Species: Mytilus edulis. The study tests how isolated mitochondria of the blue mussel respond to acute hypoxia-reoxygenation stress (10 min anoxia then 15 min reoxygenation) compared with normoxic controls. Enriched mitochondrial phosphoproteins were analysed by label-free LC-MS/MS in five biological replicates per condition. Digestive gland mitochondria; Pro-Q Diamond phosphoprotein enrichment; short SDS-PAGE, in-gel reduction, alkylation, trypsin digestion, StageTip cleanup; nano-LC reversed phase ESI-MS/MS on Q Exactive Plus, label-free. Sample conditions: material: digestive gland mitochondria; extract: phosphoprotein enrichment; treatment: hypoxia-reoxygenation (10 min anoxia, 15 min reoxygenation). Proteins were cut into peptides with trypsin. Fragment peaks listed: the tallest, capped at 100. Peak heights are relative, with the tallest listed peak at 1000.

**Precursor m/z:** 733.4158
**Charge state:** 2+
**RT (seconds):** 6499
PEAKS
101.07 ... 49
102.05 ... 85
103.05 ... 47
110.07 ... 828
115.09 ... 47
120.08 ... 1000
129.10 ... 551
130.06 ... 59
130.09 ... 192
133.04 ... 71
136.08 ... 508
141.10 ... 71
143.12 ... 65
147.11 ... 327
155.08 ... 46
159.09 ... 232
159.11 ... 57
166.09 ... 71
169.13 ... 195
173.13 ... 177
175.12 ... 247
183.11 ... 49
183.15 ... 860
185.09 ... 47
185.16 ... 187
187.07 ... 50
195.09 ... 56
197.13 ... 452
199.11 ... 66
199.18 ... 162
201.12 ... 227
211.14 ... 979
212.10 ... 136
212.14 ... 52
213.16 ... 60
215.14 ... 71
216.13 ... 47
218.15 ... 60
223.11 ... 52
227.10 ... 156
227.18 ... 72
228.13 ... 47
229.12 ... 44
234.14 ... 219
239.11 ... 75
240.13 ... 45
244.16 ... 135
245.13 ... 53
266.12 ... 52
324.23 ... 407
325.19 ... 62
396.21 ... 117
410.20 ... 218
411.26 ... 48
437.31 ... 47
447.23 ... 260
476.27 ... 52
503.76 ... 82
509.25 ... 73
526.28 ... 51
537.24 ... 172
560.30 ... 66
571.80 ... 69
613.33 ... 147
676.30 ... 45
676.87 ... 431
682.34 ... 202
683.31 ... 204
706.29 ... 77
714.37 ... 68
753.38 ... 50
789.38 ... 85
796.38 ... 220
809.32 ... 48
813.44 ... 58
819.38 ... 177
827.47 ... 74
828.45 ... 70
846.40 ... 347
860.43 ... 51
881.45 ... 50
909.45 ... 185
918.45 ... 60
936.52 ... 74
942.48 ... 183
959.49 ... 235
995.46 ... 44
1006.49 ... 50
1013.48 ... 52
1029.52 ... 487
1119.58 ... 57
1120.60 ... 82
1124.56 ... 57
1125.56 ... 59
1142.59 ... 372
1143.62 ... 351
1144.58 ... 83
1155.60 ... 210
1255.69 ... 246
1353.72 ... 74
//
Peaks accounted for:
147.11 y1+ +K
234.14 y2+ +S
476.27 y4+ +EI
613.33 y5+ +H
714.37 y6+ +T
827.47 y7+ +I
942.48 y8+ +D
1029.52 y9+ +S
1142.59 y10+ +L
571.80 y10++
1255.69 y11+ +L
676.87 y12++ +P
211.14 b2+ +IP
324.23 b3+ +L
437.31 b4+ +L
1119.58 b10+
560.30 b10++
129.10 y1-H2O+
130.09 y1-NH3+
216.13 y2-H2O+
1125.56 y10-NH3+
183.15 a2+
526.28 int. PLLSD
102.05 immonium E
110.07 immonium H
212.14 b2+ iso1
Putative peptide: IPLLSDITHEISK (99%)
Modified residues: none | Monoisotopic mass: 1464.8188 Da